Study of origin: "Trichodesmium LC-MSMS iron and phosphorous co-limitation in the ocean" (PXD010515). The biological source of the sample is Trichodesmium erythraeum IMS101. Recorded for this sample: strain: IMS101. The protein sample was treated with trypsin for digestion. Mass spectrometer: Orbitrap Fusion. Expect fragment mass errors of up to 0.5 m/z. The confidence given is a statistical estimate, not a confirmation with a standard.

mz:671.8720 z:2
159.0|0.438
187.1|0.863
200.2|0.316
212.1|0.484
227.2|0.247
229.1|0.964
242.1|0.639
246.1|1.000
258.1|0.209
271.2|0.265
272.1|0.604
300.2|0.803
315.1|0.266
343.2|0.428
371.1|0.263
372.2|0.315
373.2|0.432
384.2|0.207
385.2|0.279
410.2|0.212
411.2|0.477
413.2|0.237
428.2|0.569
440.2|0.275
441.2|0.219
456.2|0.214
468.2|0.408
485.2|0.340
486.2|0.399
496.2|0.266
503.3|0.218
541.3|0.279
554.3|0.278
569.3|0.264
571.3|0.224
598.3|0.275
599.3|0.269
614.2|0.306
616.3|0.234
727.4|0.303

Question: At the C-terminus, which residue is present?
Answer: That is leucine or isoleucine (L/I).

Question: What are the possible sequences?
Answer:
* GELQWLLTGVNI (prob. 99%)

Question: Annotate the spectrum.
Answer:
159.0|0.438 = ?
187.1|0.863 = b2
200.2|0.316 = ?
212.1|0.484 = ?
227.2|0.247 = ?
229.1|0.964 = ?
242.1|0.639 = ?
246.1|1.000 = y2
258.1|0.209 = ?
271.2|0.265 = ?
272.1|0.604 = a3
300.2|0.803 = b3
315.1|0.266 = ?
343.2|0.428 = ?
371.1|0.263 = ?
372.2|0.315 = ?
373.2|0.432 = ?
384.2|0.207 = y4-H2O
385.2|0.279 = y4-NH3
410.2|0.212 = b4-H2O
411.2|0.477 = b4-NH3
413.2|0.237 = ?
428.2|0.569 = b4
440.2|0.275 = ?
441.2|0.219 = ?
456.2|0.214 = ?
468.2|0.408 = ?
485.2|0.340 = ?
486.2|0.399 = ?
496.2|0.266 = ?
503.3|0.218 = y5
541.3|0.279 = ?
554.3|0.278 = ?
569.3|0.264 = ?
571.3|0.224 = ?
598.3|0.275 = y6-H2O
599.3|0.269 = ?
614.2|0.306 = b5
616.3|0.234 = y6
727.4|0.303 = b6

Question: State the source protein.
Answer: 6-phosphogluconolactonase (pgl, Q118T7), residues 224 to 235.

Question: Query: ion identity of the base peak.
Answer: m/z: 246.1 | Ion: y2 | Description: the last 2 residues (NI), charge 1+